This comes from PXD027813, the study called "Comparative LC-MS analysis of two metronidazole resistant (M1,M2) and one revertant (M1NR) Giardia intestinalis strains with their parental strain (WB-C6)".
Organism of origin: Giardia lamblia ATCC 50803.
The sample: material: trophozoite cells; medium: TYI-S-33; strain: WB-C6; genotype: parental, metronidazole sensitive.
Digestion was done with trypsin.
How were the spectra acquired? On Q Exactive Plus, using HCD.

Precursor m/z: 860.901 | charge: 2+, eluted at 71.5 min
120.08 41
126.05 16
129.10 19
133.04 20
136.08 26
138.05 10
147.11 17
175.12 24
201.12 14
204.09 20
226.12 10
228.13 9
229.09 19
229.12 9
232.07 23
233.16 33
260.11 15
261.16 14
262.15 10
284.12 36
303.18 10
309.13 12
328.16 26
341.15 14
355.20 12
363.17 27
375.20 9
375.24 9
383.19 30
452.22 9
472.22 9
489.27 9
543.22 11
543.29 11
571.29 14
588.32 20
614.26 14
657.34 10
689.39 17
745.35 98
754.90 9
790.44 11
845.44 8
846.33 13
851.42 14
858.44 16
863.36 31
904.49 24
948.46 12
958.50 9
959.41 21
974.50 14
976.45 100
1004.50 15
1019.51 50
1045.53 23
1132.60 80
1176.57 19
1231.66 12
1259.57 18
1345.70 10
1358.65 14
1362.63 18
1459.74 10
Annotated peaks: 363.17 -> y3; 745.35 -> y7; 858.44 -> y8; 309.13 -> b3; 863.36 -> b8; 976.45 -> b9; 1259.57 -> b12; 948.46 -> a9; 284.12 -> internal PGE; 383.19 -> internal PGEV; 543.22 -> internal PGEVC(cam); 614.26 -> internal PGEVC(cam)A; 133.04 -> C(cam) immonium
Match: GHNPDENVLPGEVC(cam)AL
Certainty: 85%
Other possibilities: -
Mods: carbamidomethylation on C14
Elemental formula: C72H113N21O26S
Calculated monoisotopic mass: 1719.7886 Da
Intensity explained: 33%
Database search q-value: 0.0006
Organism: Giardia intestinalis
Neutral mass: 1719.787 Da
Peptide ends: one end was not made by the enzyme
Residues the ladder does not order: G1-N3, P4-V8, P10-E12, C14-L16